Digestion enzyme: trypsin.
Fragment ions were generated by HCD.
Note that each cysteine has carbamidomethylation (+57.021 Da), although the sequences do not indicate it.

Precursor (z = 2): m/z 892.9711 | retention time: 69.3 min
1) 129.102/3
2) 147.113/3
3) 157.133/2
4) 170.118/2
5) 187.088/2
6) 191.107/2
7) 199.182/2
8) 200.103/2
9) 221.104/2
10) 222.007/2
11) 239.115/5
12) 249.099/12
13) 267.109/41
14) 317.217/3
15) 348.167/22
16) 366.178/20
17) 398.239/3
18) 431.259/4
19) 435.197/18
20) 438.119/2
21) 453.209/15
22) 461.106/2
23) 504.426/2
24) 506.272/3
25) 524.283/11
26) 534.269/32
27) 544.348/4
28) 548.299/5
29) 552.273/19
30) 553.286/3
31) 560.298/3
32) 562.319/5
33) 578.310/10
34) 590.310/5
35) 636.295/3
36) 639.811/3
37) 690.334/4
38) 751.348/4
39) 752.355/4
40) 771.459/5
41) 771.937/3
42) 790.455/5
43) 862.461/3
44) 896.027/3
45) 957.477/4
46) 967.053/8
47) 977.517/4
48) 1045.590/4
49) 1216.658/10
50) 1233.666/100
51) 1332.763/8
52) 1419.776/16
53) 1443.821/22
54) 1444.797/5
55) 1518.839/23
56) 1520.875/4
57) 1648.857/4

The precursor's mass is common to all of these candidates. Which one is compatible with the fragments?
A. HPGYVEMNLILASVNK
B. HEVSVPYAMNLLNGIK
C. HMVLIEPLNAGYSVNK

Best fit: B
Matched b and y ions by option: 1 for A, 12 for B and 2 for C.

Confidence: almost certain
Peak annotations: 147.113 [y1], 317.217 [y3], 431.259 [y4], 544.348 [y5], 771.459 [y7], 1233.666 [y11], 1419.776 [y13], 1518.839 [y14], 267.109 [b2], 366.178 [b3], 453.209 [b4], 552.273 [b5], 129.102 [y1-H2O], 560.298 [y10-NH3++], 1216.658 [y11-NH3], 249.099 [b2-H2O], 348.167 [b3-H2O], 435.197 [b4-H2O], 534.269 [b5-H2O], 239.115 [a2], 524.283 [a5], 398.239 [int LLNG]